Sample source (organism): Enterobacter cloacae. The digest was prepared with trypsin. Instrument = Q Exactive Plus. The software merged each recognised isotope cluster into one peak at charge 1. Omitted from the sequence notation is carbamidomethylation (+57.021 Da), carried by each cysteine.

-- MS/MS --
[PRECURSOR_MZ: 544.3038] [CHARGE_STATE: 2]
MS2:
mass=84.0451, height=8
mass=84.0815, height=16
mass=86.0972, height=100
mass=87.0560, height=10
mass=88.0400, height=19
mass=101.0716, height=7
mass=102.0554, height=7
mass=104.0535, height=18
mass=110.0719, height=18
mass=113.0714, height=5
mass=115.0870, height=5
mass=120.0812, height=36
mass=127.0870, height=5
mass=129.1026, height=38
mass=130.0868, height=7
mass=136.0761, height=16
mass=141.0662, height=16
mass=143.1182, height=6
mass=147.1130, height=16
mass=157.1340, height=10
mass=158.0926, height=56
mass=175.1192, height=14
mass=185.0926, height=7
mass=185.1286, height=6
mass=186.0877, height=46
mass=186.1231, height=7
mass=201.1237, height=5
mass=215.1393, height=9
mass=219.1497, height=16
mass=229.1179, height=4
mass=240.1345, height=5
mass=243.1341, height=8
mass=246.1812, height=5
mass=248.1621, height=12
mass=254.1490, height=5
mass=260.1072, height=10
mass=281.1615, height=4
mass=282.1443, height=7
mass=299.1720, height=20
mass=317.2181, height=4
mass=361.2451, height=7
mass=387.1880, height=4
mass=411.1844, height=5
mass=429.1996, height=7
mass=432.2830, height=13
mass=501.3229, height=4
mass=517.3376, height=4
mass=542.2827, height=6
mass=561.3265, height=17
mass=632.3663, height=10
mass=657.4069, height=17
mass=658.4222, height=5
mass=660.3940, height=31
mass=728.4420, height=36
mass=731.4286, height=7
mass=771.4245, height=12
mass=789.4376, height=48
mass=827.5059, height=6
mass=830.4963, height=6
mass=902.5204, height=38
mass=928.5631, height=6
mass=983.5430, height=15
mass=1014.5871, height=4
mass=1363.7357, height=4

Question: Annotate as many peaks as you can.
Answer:
| m/z | ion |
|---|---|
| 84.0451 | E-H2O immonium |
| 84.0815 | K-NH3 immonium |
| 86.0972 | L/I immonium |
| 87.0560 | a(1) |
| 102.0554 | E immonium |
| 129.1026 | y(1)-H2O |
| 130.0868 | y(1)-NH3 |
| 147.1130 | y(1) |
| 157.1340 | int. AL-CO |
| 158.0926 | a(2) |
| 185.1286 | int. AL |
| 186.0877 | b(2) |
| 201.1237 | int. EV-CO |
| 215.1393 | int. LT |
| 229.1179 | int. EV |
| 243.1341 | int. LE |
| 248.1621 | y(2) |
| 282.1443 | b(3)-NH3 |
| 299.1720 | b(3) |
| 361.2451 | y(3) |
| 411.1844 | b(4)-NH3 |
| 429.1996 | int. EVEA |
| 432.2830 | y(4) |
| 561.3265 | y(5) |
| 660.3940 | y(6) |
| 771.4245 | y(7)-H2O |
| 789.4376 | y(7) |
| 902.5204 | y(8) |

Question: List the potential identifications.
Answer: NALEVEALTK
Certainty: 99%